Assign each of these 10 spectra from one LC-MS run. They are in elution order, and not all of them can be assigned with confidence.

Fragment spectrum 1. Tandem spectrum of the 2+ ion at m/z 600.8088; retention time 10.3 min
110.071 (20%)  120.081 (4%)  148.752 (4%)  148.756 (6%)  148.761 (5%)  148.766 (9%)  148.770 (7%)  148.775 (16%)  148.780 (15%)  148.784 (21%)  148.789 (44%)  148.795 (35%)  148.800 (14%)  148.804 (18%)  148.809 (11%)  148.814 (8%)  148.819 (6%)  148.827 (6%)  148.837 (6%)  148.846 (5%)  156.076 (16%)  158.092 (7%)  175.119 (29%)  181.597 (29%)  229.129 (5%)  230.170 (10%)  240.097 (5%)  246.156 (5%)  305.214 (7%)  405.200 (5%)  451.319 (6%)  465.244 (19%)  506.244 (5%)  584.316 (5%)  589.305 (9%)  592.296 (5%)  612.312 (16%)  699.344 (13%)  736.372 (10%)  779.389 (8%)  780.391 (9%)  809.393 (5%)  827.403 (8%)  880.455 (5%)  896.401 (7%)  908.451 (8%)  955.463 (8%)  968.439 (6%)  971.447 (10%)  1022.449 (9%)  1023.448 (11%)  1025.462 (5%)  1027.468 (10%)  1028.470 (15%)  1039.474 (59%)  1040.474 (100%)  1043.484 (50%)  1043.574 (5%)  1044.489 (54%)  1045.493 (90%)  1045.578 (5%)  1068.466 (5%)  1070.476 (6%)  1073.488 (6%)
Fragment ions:
175.12,y1 +R
246.16,y2 +A
589.31,y5 +SQQ
736.37,y6 +F
465.24,b1 +(tmtpro)-C(cam)
612.31,b2 +F
699.34,b3 +S
827.40,b4 +Q
955.46,b5 +Q
158.09,y1-NH3
229.13,y2-NH3
809.39,b4-H2O
584.32,a2
592.30,precursor-NH3++
120.08,imm. F
305.21,intact tag
Proposed peptide: (tmtpro)-C(cam)FSQQAR [near certain]
Modified residues: a TMTpro tag on the N-terminus and carbamidomethylation on C1 | Formula: C44[13C]7H82N14[15N]2O15S | Protein match: Gamma-butyrobetaine dioxygenase (Bbox1, Q924Y0) | Measured neutral mass: 1199.603 Da

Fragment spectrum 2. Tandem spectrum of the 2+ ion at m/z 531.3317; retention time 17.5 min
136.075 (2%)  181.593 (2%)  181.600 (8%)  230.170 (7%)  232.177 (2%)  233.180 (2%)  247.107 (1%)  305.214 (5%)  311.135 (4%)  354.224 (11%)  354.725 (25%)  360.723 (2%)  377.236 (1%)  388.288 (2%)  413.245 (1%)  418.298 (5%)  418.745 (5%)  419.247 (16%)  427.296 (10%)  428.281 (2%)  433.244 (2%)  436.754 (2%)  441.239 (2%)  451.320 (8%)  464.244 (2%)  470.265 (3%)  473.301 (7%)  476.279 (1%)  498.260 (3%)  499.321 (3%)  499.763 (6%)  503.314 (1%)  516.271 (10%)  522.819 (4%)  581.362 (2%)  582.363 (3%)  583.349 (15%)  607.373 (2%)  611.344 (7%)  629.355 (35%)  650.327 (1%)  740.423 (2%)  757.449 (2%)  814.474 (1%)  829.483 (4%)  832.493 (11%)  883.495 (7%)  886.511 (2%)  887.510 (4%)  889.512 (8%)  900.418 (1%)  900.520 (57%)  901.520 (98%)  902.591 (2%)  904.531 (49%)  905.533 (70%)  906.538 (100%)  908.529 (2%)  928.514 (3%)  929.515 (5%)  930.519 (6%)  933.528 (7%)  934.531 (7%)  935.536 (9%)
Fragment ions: -
Proposed peptide: unknown
Measured neutral mass: 1060.649 Da

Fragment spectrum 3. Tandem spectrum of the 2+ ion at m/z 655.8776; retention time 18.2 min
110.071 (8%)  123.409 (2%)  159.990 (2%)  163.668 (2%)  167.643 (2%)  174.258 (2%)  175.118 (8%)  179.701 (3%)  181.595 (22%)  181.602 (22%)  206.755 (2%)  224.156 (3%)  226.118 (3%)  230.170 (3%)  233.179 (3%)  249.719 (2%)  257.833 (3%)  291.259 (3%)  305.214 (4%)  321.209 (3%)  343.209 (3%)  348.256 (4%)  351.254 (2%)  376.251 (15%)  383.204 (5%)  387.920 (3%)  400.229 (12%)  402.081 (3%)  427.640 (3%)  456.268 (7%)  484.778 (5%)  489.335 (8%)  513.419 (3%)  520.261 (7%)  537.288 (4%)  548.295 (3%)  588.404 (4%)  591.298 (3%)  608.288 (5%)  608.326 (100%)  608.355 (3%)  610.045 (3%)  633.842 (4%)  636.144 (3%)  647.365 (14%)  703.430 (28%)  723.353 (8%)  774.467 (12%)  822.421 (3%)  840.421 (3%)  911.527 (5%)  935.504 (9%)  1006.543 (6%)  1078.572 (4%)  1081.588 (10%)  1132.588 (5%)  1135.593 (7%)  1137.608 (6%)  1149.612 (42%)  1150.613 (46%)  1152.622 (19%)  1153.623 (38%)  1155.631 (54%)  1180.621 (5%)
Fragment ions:
175.12,y1 +R
343.21,y3 +PA
400.23,y4 +G
537.29,y5 +H
608.33,y6 +A
723.35,y7 +D
822.42,y8 +V
935.50,y9 +L
376.25,b1 +(tmtpro)-A
489.34,b2 +L
588.40,b3 +V
703.43,b4 +D
774.47,b5 +A
911.53,b6 +H
456.27,b6++
484.78,b7++ +G
383.20,y4-NH3
520.26,y5-NH3
591.30,y6-NH3
348.26,a1
647.37,precursor-NH3++
226.12,int(GPA)
110.07,imm. H
305.21,intact tag
Proposed peptide: (tmtpro)-ALVDAHGPAR [near certain]
Modified residues: a TMTpro tag on the N-terminus | Formula: C51[13C]7H96N16[15N]2O16 | Protein match: Hydroxyproline dehydrogenase (Prodh2, Q8VCZ9) | Measured neutral mass: 1309.741 Da

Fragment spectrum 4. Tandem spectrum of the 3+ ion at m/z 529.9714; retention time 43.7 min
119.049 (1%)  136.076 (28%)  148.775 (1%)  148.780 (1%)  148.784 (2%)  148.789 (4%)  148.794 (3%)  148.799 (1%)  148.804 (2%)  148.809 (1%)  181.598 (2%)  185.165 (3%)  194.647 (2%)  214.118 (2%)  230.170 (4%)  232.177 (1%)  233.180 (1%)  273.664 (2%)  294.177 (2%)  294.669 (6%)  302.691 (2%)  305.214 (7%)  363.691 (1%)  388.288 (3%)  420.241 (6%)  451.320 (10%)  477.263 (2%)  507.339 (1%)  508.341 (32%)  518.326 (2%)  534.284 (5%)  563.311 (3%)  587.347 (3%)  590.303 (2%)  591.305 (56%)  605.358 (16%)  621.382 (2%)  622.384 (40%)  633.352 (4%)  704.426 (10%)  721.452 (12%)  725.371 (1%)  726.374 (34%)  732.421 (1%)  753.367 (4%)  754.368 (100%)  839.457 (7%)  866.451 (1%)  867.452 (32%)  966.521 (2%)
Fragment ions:
451.32,y1 +K(tmtpro)
508.34,y2 +G
622.38,y3 +N
721.45,y4 +V
420.24,b1 +(tmtpro)-D
477.26,b2 +G
534.28,b3 +G
591.31,b4 +G
754.37,b5 +Y
867.45,b6 +I
966.52,b7 +V
605.36,y3-NH3
704.43,y4-NH3
563.31,a4
726.37,a5
839.46,a6
214.12,int(VN)
136.08,imm. Y
305.21,intact tag
Proposed peptide: (tmtpro)-DGGGYIVNGK(tmtpro) [near certain]
Modified residues: a TMTpro tag on the N-terminus and a TMTpro tag on K10 | Formula: C58[13C]14H116N14[15N]4O21 | Protein match: Acyl-CoA dehydrogenase family member 11 (Acad11, Q80XL6) | Measured neutral mass: 1586.892 Da

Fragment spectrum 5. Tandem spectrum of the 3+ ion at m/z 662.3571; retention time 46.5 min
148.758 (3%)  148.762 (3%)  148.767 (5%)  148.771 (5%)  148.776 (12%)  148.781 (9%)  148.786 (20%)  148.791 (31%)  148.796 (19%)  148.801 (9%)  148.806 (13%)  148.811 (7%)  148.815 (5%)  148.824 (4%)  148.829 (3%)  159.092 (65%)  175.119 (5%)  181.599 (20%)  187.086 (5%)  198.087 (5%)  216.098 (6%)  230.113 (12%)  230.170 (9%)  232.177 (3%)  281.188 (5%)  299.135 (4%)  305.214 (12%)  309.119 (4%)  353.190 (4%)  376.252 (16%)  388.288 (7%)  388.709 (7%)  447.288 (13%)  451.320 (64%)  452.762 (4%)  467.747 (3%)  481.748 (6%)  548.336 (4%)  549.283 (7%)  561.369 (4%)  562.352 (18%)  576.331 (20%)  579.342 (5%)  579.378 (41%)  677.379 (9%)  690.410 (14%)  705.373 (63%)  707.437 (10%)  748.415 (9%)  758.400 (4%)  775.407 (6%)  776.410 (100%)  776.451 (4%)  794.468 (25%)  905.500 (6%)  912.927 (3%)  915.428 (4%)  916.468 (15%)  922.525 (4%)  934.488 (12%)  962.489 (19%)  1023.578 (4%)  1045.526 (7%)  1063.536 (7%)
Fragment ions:
451.32,y1 +K(tmtpro)
579.38,y2 +Q
707.44,y3 +Q
794.47,y4 +S
922.53,y5 +Q
1023.58,y6 +T
376.25,b1 +(tmtpro)-A
447.29,b2 +A
576.33,b3 +E
705.37,b4 +E
776.41,b5 +A
962.49,b6 +W
1063.54,b7 +T
561.37,y2-H2O
562.35,y2-NH3
690.41,y3-NH3
776.45,y4-H2O
905.50,y5-NH3
452.76,y5-H2O++
758.40,b5-H2O
1045.53,b7-H2O
548.34,a3
677.38,a4
748.42,a5
934.49,a6
198.09,int(QS-H2O)
216.10,int(QS)
230.11,int(TQ)
159.09,imm. W
305.21,intact tag
Proposed peptide: (tmtpro)-AAEEAWTQSQQK(tmtpro) [near certain]
Modified residues: a TMTpro tag on the N-terminus and a TMTpro tag on K12 | Formula: C74[13C]14H139N19[15N]4O28 | Protein match: DnaJ homolog subfamily C member 1 (Dnajc1, Q61712) | Measured neutral mass: 1984.049 Da

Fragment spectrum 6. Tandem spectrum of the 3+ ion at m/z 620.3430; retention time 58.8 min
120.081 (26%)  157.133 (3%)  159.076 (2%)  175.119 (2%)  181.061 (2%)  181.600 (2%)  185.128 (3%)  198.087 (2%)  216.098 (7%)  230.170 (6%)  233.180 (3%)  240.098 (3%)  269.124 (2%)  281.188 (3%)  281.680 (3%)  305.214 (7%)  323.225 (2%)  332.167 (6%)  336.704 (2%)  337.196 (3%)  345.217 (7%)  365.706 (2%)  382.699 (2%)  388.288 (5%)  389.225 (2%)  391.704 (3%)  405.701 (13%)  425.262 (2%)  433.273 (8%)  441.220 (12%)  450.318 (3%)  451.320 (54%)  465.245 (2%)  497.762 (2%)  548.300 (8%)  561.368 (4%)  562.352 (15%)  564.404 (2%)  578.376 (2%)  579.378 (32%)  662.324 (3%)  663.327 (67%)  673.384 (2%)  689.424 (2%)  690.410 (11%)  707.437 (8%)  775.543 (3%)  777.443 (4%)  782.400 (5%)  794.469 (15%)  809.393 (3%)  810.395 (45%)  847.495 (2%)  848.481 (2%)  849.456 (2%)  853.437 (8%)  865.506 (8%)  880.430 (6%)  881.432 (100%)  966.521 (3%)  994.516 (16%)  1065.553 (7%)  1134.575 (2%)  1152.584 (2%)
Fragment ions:
451.32,y1 +K(tmtpro)
579.38,y2 +Q
707.44,y3 +Q
794.47,y4 +S
865.51,y5 +A
433.27,b1 +(tmtpro)-Q
548.30,b2 +D
663.33,b3 +D
810.40,b4 +F
881.43,b5 +A
994.52,b6 +L
1065.55,b7 +A
1152.58,b8 +S
561.37,y2-H2O
562.35,y2-NH3
281.68,y2-NH3++
689.42,y3-H2O
690.41,y3-NH3
777.44,y4-NH3
389.23,y4-NH3++
847.50,y5-H2O
848.48,y5-NH3
1134.58,b8-H2O
782.40,a4
853.44,a5
966.52,a6
157.13,int(AL-CO)
159.08,int(AS)
185.13,int(AL)
198.09,int(SQ-H2O)
216.10,int(SQ)
120.08,imm. F
305.21,intact tag
Proposed peptide: (tmtpro)-QDDFALASQQK(tmtpro) [near certain]
Modified residues: a TMTpro tag on the N-terminus and a TMTpro tag on K11 | Formula: C69[13C]14H133N17[15N]4O26 | Protein match: 3-ketoacyl-CoA thiolase A, peroxisomal (Acaa1a, Q921H8) | Measured neutral mass: 1858.007 Da

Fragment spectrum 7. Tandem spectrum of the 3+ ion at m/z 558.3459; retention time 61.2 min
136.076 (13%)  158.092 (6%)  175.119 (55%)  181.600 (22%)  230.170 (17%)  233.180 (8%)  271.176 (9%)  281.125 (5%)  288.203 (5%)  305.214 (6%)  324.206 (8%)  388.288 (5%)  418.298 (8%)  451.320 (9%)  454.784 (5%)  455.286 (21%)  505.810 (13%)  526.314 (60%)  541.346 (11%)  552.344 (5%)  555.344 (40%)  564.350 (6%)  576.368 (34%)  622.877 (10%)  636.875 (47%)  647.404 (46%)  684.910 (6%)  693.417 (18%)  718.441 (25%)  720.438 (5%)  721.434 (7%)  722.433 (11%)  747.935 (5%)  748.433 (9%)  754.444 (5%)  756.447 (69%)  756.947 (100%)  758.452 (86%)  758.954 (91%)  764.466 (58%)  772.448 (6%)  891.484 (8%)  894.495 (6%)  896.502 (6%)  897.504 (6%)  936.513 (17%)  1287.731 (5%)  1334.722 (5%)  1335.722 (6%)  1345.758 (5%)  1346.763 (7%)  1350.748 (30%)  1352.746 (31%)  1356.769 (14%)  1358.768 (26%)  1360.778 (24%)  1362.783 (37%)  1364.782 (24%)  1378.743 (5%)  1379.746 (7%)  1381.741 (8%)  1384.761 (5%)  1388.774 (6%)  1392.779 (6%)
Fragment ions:
175.12,y1 +R
288.20,y2 +L
564.35,y4 +YI
764.47,y6 +TV
936.51,y8 +GD
455.29,b3++ +(tmtpro)-K(tmtpro)GD
505.81,b4++ +T
555.34,b5++ +V
636.88,b6++ +Y
693.42,b7++ +I
158.09,y1-NH3
271.18,y2-NH3
684.91,b7-NH3++
552.34,precursor-H2O+++
136.08,imm. Y
305.21,intact tag
Proposed peptide: (tmtpro)-K(tmtpro)GDTVYILR [very likely]
Modified residues: a TMTpro tag on the N-terminus and a TMTpro tag on K1 | Formula: C64[13C]14H131N15[15N]4O20 | Protein match: Sorbin and SH3 domain-containing protein 2 (Sorbs2, Q3UTJ2) | Measured neutral mass: 1672.016 Da

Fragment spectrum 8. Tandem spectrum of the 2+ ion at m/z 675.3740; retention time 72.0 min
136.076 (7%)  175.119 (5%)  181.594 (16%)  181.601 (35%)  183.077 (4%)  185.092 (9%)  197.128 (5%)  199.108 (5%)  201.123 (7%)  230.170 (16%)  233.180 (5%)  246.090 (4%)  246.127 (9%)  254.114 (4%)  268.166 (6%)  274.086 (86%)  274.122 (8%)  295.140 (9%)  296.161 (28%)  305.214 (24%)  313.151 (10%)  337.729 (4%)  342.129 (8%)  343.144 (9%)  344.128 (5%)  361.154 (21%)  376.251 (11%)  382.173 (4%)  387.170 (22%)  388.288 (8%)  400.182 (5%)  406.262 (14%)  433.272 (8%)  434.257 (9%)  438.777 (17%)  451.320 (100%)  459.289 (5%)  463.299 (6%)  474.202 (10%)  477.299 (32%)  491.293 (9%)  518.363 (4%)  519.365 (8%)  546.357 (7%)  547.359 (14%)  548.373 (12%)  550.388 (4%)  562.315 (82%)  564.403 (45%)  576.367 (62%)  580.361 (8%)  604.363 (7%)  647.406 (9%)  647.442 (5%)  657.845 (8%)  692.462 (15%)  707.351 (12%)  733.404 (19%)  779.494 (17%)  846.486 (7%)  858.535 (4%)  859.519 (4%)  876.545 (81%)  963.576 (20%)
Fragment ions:
451.32,y1 +K(tmtpro)
564.40,y2 +L
692.46,y3 +Q
779.49,y4 +S
876.55,y5 +P
438.78,y5++
963.58,y6 +S
274.09,b2 +(ac)-AC(cam)
387.17,b3 +L
474.20,b4 +S
858.54,y5-H2O
859.52,y5-NH3
246.09,a2
185.09,int(SP)
201.12,int(LS)
246.13,int(C(cam)L-CO)
274.12,int(C(cam)L)
295.14,int(PSQ-H2O)
313.15,int(PSQ)
343.14,int(C(cam)LS-H2O)
361.15,int(C(cam)LS)
400.18,int(SPSQ)
305.21,intact tag
Proposed peptide: (ac)-AC(cam)LSPSQLK(tmtpro) [near certain]
Modified residues: acetylation on the N-terminus, carbamidomethylation on C2 and a TMTpro tag on K9 | Formula: C52[13C]7H101N13[15N]2O18S | Protein match: Phytanoyl-CoA dioxygenase domain-containing protein 1 (Phyhd1, Q9DB26) | Measured neutral mass: 1348.733 Da

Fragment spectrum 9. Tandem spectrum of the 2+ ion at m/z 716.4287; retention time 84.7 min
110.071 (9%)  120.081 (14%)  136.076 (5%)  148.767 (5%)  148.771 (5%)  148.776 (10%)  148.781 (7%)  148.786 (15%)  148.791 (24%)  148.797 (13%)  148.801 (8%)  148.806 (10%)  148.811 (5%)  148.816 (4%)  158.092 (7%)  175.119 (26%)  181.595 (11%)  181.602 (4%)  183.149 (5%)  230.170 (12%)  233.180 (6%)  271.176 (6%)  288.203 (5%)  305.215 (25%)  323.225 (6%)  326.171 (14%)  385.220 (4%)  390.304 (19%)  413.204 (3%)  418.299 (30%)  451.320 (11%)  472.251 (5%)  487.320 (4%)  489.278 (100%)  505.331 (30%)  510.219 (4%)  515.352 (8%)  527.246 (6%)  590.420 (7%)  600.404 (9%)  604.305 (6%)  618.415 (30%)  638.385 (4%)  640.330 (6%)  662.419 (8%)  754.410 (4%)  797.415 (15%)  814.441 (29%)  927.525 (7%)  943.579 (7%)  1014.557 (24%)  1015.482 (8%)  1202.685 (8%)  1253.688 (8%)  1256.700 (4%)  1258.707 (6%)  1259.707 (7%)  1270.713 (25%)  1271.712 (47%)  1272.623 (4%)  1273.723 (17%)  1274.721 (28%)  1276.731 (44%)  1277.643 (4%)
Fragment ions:
175.12,y1 +R
288.20,y2 +L
489.28,y4 +SN
604.31,y5 +D
814.44,y7 +PL
927.53,y8 +I
1014.56,y9 +S
418.30,b1 +(tmtpro)-I
505.33,b2 +S
618.42,b3 +I
943.58,b6 +PLD
158.09,y1-NH3
271.18,y2-NH3
385.22,y3-NH3
472.25,y4-NH3
797.42,y7-NH3
487.32,b2-H2O
600.40,b3-H2O
390.30,a1
590.42,a3
326.17,int(PLD)
413.20,int(PLDS)
527.25,int(PLDSN)
640.33,int(PLDSNL)
305.22,intact tag
Proposed peptide: (tmtpro)-ISIPLDSNLR [near certain]
Modified residues: a TMTpro tag on the N-terminus | Formula: C57[13C]7H111N15[15N]2O19 | Measured neutral mass: 1430.843 Da

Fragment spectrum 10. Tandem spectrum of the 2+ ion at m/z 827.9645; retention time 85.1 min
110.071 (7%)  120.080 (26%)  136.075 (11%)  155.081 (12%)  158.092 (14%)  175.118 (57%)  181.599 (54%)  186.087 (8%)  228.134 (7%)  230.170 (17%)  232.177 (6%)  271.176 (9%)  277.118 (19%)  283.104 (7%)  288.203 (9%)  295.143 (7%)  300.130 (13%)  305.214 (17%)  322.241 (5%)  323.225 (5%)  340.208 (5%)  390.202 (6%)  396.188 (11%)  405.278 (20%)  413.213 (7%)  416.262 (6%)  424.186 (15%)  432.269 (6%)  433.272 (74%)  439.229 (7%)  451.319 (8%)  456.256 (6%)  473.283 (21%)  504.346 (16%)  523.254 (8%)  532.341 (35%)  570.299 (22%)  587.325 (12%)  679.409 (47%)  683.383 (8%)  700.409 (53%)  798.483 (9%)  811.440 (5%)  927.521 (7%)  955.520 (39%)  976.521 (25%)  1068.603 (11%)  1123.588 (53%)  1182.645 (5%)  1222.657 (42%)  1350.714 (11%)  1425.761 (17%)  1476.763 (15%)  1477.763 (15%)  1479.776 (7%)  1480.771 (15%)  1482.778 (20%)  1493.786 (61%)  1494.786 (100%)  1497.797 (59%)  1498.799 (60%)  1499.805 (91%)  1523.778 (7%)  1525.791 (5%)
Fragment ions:
175.12,y1 +R
288.20,y2 +L
416.26,y3 +Q
473.28,y4 +G
587.33,y5 +N
700.41,y6 +L
976.52,y8 +FE
1123.59,y9 +F
1222.66,y10 +V
433.27,b1 +(tmtpro)-Q
532.34,b2 +V
679.41,b3 +F
955.52,b5 +FE
1068.60,b6 +L
1182.65,b7 +N
158.09,y1-NH3
271.18,y2-NH3
456.26,y4-NH3
570.30,y5-NH3
683.38,y6-NH3
811.44,y7-H2O
405.28,a1
504.35,a2
927.52,a5
186.09,int(GQ)
228.13,int(LN)
277.12,int(FE)
295.14,int(FF)
300.13,int(NGQ)
390.20,int(FEL)
413.21,int(LNGQ)
424.19,int(FFE)
523.25,int(VFFE)
120.08,imm. F
305.21,intact tag
Proposed peptide: (tmtpro)-QVFFELNGQLR [near certain]
Modified residues: a TMTpro tag on the N-terminus | Formula: C70[13C]7H120N18[15N]2O20 | Measured neutral mass: 1653.914 Da

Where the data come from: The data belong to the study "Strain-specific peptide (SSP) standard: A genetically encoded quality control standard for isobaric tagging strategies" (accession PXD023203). The specimen is from Mus musculus. Experimental condition: material: liver; mixed channels: liver from 8 mouse strains (129S1/SvImJ, A/J, C57BL/6J, CAST/EiJ, NOD/ShiLtJ, NZO/HlLtJ, PWK/PhJ, WSB/EiJ). The peptides result from digestion with trypsin. These are HCD spectra acquired on Orbitrap Eclipse.